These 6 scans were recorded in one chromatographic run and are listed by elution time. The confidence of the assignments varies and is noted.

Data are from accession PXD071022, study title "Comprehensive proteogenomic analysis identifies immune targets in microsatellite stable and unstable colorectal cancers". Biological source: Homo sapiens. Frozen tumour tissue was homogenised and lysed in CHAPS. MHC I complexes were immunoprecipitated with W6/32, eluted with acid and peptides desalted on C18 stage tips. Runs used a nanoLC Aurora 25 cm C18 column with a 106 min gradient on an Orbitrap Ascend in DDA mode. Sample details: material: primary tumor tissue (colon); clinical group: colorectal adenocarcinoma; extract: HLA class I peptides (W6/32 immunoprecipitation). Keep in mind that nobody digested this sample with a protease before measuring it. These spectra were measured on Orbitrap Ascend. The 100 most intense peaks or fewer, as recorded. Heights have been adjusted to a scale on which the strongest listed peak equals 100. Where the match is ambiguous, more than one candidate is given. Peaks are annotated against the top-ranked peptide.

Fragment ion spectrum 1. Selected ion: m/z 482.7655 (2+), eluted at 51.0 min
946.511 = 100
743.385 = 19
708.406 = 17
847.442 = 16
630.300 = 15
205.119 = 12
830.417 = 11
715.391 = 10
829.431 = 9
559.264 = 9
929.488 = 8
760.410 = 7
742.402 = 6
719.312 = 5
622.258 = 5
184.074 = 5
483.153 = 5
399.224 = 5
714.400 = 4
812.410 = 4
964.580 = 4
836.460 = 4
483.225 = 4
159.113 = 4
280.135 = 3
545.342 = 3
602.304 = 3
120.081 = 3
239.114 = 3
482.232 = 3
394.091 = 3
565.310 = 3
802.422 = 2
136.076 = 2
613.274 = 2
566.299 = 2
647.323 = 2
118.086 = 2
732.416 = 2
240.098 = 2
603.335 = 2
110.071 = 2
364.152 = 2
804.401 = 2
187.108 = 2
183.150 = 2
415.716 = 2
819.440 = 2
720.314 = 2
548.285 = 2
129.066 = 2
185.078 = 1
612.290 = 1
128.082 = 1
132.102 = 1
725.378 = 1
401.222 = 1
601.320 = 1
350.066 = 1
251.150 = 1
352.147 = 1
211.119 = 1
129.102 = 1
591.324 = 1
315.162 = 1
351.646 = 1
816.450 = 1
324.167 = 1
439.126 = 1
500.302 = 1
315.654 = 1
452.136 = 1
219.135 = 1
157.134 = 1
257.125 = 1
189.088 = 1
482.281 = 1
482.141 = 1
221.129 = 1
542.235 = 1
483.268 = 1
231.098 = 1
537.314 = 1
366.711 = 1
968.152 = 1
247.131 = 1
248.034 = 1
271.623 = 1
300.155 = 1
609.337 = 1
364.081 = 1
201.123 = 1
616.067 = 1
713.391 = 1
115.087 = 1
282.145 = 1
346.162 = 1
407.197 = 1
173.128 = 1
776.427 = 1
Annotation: y1 118.086, immonium Y 136.076, int. LS-CO 173.128, y2-H2O 187.108, int. LS 201.123, y2 205.119, b2-H2O 239.114, b2-NH3 240.098, b2 257.125, b4-NH3++ 280.135, b5-H2O++ 315.162, b5-NH3++ 315.654, b5++ 324.167, b7-NH3++ 415.716, y5 545.342, b4-NH3 559.264, b5-NH3 630.300, b5 647.323, y6 708.406, a6 732.416, b6-H2O 742.402, b6-NH3 743.385, b6 760.410, y7-NH3 819.440, b7-H2O 829.431, b7-NH3 830.417, y7 836.460, b7 847.442
Shortlist:
- QQYRALSV (0.98)

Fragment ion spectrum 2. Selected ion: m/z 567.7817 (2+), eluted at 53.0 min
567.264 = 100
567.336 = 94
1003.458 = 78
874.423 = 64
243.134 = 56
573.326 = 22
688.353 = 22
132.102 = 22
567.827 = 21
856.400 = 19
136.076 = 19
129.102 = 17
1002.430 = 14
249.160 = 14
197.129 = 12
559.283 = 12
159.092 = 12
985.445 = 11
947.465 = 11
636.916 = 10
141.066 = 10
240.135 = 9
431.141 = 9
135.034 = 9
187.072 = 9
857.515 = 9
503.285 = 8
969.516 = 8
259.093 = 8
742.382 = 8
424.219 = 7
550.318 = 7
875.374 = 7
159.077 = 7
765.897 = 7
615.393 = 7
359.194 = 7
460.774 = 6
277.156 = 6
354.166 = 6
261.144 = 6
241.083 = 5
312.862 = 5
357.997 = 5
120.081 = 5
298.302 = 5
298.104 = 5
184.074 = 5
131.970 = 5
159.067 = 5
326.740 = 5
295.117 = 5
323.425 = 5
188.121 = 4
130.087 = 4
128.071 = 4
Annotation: y1 132.102, int. GE-CO 159.077, int. GE 187.072, b2-H2O 240.135, int. EE-H2O 241.083, y2-H2O 243.134, int. EE 259.093, y2 261.144, b3 359.194, int. DGEE 431.141, b5 573.326, b6 688.353, b8-H2O 856.400, b8 874.423, b9-H2O 985.445, b9 1003.458
Shortlist:
- KETTIDGEEL (0.95)

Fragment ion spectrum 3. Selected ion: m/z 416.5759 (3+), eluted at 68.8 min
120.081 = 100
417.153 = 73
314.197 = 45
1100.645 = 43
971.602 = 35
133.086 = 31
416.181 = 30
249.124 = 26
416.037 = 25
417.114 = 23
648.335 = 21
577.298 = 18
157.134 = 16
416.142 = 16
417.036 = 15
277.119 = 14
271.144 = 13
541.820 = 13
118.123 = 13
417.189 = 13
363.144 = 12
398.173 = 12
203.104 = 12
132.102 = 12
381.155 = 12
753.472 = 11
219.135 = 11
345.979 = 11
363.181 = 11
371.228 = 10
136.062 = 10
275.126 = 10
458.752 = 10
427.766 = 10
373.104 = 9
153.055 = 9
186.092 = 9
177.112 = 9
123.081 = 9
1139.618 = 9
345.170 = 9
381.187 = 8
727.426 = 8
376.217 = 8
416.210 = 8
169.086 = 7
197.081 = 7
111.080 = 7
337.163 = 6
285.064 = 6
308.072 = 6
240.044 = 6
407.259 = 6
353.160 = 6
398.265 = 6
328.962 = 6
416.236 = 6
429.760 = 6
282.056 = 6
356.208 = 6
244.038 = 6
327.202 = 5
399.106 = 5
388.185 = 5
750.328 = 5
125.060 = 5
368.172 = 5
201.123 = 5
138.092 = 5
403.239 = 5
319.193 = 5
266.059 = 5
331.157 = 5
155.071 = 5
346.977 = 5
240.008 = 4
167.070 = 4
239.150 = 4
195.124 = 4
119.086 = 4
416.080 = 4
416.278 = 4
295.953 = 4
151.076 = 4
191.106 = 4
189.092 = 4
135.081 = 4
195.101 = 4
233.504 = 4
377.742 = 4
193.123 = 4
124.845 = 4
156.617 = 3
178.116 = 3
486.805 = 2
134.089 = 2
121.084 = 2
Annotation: immonium F 120.081, immonium F isotope 121.084, y1 132.102, y2-H2O 201.123, y2 219.135, a2 249.124, b2 277.119, y7++ 429.760, b7++ 458.752, y9-H2O++ 541.820, y8 971.602, y9 1100.645
Shortlist:
- FEIRQKNLSL (0.95)

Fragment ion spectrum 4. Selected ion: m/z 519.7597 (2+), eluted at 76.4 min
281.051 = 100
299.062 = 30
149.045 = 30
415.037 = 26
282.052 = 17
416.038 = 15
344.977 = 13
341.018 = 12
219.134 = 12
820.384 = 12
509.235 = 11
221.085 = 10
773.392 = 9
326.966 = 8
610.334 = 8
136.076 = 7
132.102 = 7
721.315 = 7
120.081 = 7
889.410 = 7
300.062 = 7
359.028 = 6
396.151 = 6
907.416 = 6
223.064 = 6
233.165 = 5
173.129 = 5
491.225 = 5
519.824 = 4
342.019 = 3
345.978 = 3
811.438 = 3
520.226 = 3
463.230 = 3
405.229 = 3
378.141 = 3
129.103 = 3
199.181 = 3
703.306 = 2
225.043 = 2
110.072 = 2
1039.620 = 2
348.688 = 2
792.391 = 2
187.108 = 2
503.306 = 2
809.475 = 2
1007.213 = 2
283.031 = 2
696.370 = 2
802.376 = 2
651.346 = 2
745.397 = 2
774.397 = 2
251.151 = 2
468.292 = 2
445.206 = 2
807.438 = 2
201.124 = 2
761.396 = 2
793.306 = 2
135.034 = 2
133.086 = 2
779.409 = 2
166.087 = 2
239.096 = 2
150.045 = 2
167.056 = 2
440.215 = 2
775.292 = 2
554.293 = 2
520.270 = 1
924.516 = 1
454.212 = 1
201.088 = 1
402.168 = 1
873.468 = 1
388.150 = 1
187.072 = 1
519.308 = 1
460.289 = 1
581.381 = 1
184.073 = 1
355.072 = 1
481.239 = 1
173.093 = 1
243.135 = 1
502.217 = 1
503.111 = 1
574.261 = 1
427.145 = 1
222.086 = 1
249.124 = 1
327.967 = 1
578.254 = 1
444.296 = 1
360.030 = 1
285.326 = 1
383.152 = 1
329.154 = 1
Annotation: immonium H 110.072, y1 132.102, y2-H2O 201.124, y2 219.134, b3-H2O 378.141, b3 396.151, b8-H2O++ 445.206, b8++ 454.212, a4 481.239, b4-H2O 491.225, b4 509.235, b6-H2O 703.306, b6 721.315, a7 792.391, b7-H2O 802.376, b7 820.384, b8-H2O 889.410, b8 907.416
Shortlist:
- EEHLPDVSL (0.95)

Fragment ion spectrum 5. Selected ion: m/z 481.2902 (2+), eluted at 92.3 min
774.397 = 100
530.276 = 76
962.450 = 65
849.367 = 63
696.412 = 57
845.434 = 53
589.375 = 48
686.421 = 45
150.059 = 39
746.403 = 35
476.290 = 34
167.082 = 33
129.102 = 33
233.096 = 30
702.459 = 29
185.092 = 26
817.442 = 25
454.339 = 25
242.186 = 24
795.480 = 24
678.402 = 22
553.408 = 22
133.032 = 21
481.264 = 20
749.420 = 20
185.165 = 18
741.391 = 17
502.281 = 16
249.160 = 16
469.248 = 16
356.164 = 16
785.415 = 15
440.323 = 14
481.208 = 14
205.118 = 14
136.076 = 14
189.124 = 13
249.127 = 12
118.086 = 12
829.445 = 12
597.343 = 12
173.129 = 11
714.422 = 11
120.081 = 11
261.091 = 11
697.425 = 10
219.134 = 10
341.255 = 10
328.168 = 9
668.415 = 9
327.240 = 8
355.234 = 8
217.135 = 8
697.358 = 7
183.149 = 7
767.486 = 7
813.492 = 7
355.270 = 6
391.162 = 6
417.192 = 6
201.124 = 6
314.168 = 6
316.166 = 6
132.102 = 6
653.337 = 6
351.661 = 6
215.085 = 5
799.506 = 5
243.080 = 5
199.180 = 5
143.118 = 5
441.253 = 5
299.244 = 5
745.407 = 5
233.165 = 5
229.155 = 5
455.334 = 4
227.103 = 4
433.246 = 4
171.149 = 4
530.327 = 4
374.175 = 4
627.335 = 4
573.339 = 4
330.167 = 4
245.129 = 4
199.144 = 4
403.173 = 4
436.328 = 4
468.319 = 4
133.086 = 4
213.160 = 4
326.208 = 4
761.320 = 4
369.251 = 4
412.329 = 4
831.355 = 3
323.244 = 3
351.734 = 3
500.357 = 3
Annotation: immonium F 120.081, y1 132.102, a2 185.165, y2 189.124, b2 213.160, b3-H2O 323.244, b3 341.255, b4-H2O 436.328, b4 454.339, y7 749.420
Shortlist:
- VLKIGDFGL (0.35)
- LVKVADFGL (0.05)
- something else (0.60)

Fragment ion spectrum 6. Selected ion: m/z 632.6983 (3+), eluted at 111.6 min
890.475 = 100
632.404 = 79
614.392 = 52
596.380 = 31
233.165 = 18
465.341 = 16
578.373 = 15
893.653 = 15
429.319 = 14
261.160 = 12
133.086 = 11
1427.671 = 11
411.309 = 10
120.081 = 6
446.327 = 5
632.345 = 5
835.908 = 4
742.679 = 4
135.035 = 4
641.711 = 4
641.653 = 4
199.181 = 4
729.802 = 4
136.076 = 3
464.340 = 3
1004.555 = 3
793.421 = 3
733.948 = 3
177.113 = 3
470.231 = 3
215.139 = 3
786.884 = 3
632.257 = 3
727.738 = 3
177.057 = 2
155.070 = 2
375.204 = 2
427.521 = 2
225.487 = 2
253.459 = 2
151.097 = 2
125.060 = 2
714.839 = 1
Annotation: none
Shortlist: unidentified